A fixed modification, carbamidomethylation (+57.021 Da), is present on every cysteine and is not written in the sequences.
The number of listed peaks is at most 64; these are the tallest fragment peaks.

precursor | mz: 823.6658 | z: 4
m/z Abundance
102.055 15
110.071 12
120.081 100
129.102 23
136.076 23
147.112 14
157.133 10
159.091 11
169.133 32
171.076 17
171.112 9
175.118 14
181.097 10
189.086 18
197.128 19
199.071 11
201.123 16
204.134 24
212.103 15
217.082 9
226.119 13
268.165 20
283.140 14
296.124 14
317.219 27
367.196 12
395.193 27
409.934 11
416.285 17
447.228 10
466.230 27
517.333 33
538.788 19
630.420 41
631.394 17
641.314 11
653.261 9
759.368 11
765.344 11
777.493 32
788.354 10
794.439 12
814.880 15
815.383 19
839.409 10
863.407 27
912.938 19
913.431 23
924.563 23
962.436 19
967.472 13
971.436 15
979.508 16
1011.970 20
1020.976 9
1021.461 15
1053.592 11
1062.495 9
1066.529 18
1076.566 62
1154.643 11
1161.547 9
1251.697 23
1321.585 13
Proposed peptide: ESPVAIETDKANEQHYEVPTEFFLTVLGK
Est. probability: 0.90
PTMs: none
Elemental formula: C149H227N35O49
Calculated monoisotopic mass: 3290.6347 Da
Precursor mass error: -0.2 ppm
From protein: Uncharacterized protein (DPMN_180207, A0A9D4EHQ7)
Location: 44-72
Observed mass: 3290.634 Da
Order taken from the database: E1-S2, P3-E17
What each peak is:
| m/z | ion |
|---|---|
| 102.055 | a1+ |
| 110.071 | Imm-H |
| 120.081 | Imm-F |
| 129.102 | y1-H2O+ |
| 136.076 | Imm-Y |
| 147.112 | y1+ |
| 169.133 | int PV-CO |
| 171.112 | int VA |
| 189.086 | a2+ |
| 197.128 | int PV |
| 199.071 | b2-H2O+ |
| 201.123 | int TV |
| 204.134 | y2+ |
| 217.082 | b2+ |
| 268.165 | int PVA |
| 296.124 | b3-H2O+ |
| 317.219 | y3+ |
| 395.193 | b4-H2O+ |
| 416.285 | y4+ |
| 466.230 | b5-H2O+ |
| 517.333 | y5+ |
| 630.420 | y6+ |
| 777.493 | y7+ |
| 924.563 | y8+ |
| 962.436 | b17-H2O++ |
| 971.436 | b17++ |
| 1011.970 | b18-H2O++ |
| 1020.976 | b18++ |
| 1053.592 | y9+ |
| 1154.643 | y10+ |
| 1251.697 | y11+ |

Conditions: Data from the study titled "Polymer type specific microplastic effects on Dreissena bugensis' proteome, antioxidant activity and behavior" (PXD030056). The sample was obtained from Dreissena rostriformis bugensis. Sample details: material: digestive gland. Proteins were digested with trypsin. The instrument used was Q Exactive HF-X.